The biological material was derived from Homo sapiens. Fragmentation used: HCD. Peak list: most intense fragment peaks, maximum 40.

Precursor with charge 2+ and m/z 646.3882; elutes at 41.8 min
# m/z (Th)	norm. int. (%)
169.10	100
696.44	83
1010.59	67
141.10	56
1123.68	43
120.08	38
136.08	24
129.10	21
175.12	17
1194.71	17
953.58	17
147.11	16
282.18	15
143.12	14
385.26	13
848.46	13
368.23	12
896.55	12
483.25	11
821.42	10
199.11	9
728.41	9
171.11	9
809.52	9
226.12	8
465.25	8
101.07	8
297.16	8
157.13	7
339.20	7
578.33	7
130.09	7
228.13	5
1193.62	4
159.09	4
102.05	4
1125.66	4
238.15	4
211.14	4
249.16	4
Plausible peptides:
1. PALGGSIPTLPLR (prob. 0.99)
Mods: none
Formula: C59H102N16O16
Theoretical neutral mass: 1290.7660 Da
Intensity explained: 74%
Cleavages seen: 9 of 12
Source protein: Nuclear receptor coactivator 3 (NCOA3, Q9Y6Q9)
Organism: Homo sapiens
Neutral mass: 1290.762 Da
Fragment assignments: {"169.10": "b(2)", "696.44": "y(6)", "1010.59": "y(10)", "141.10": "a(2)", "1123.68": "y(11)", "175.12": "y(1)", "1194.71": "y(12)", "953.58": "y(9)", "282.18": "b(3)", "143.12": "LG-CO internal", "385.26": "y(3)", "368.23": "y(3)-NH3", "896.55": "y(8)", "483.25": "b(6)", "199.11": "PT internal", "171.11": "LG internal", "809.52": "y(7)", "465.25": "b(6)-H2O", "339.20": "b(4)", "578.33": "b(7)-H2O", "228.13": "LGG internal", "211.14": "IP internal"}